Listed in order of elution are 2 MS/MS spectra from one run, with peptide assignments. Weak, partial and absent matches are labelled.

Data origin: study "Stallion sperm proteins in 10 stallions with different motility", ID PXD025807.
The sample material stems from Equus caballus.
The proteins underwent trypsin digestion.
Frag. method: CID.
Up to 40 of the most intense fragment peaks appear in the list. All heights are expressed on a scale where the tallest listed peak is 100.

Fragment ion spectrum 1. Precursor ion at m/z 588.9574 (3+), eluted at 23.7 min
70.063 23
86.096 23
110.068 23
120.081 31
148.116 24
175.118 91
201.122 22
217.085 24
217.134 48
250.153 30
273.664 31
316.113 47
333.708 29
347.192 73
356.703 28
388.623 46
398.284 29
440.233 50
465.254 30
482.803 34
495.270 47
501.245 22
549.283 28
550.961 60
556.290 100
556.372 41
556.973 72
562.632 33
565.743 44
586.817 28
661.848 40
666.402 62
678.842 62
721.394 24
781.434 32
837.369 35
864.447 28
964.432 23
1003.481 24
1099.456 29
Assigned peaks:
175.118  y1
440.233  y3
666.402  y5
333.708  y5++
781.434  y6
586.817  y9++
837.369  b7
1099.456  b9
495.270  b5-H3PO4
501.245  b9-H3PO4++
556.290  precursor-H3PO4+++
70.063  P immonium
86.096  L/I immonium
110.068  H immonium
120.081  F immonium
Assignment: ARPS[+79.9663]TPFFDLLQHR - 55%; or ARPST[+79.9663]PFFDLLQHR - 30%

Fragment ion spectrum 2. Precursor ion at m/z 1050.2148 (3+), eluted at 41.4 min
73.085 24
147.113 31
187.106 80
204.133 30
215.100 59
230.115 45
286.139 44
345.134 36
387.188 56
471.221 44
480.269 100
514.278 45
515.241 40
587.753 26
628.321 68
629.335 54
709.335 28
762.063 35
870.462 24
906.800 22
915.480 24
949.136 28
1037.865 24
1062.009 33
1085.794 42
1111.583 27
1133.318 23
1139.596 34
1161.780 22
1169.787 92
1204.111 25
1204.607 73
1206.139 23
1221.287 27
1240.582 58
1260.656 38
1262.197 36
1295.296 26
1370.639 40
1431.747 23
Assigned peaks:
147.113  y1
204.133  y2
1139.596  y20++
1204.111  y21++
1260.656  y22++
1431.747  y25++
215.100  b2
286.139  b3
387.188  b4
515.241  b5
628.321  b6
870.462  b8
187.106  a2
471.221  internal-PMLE
1204.607  y21++ iso1
Assignment: DVATQILEGELFDFDLEVKPMLEVLVGK selected as M+1 - 90%